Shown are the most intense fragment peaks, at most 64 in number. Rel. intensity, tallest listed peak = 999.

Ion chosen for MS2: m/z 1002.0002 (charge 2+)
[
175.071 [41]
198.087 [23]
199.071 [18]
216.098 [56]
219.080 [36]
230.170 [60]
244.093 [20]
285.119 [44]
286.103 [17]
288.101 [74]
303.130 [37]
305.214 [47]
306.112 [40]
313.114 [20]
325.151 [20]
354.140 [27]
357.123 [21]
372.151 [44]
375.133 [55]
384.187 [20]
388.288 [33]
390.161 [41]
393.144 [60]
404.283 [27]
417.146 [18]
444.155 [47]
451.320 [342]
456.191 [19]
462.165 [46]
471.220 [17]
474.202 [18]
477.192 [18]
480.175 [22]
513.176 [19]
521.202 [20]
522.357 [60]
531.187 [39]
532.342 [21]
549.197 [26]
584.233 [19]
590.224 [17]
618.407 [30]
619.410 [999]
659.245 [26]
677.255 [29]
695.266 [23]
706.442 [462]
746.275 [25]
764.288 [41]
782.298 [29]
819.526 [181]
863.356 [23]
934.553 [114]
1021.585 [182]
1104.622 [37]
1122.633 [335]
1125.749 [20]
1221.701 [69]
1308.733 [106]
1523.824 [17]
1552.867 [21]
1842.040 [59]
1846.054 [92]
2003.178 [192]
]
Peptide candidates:
- SSMSSSQSVTSDLSPAK(tmtpro) - almost certain, 99%
Formula: C75[13C]7H140N20[15N]2O33S | Matched intensity: 78% | Backbone bonds with an ion: 14 of 16 | Neutral mass: 2001.986 Da | Order not shown by the fragments: S6-Q7
Fragment assignments:
mz,ion
175.071,b2
198.087,internal SQ-H2O
216.098,internal SQ
219.080,internal SM
285.119,internal SSQ-H2O
288.101,b3-H2O
303.130,internal SSQ
305.214,whole tag
306.112,b3
375.133,b4-H2O
390.161,internal SSSQ
393.144,b4
451.320,y1
462.165,b5-H2O
480.175,b5
522.357,y2
549.197,b6-H2O
619.410,y3
677.255,b7-H2O
695.266,b7
706.442,y4
764.288,b8-H2O
782.298,b8
819.526,y5
863.356,b9-H2O
934.553,y6
1021.585,y7
1104.622,y8-H2O
1122.633,y8
1221.701,y9
1308.733,y10
1523.824,y12

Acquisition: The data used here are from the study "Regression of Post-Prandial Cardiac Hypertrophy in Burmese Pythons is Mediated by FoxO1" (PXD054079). Derived from Python bivittatus. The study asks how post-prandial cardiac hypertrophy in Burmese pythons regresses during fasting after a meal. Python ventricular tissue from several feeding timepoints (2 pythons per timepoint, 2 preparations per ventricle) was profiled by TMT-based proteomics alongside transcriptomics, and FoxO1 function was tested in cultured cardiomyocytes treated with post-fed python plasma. Cleaved with trypsin. Instrument for these spectra: Q Exactive HF-X. Peaks come from MaxQuant's processed lists, in which most multiply charged fragments are given as 1+.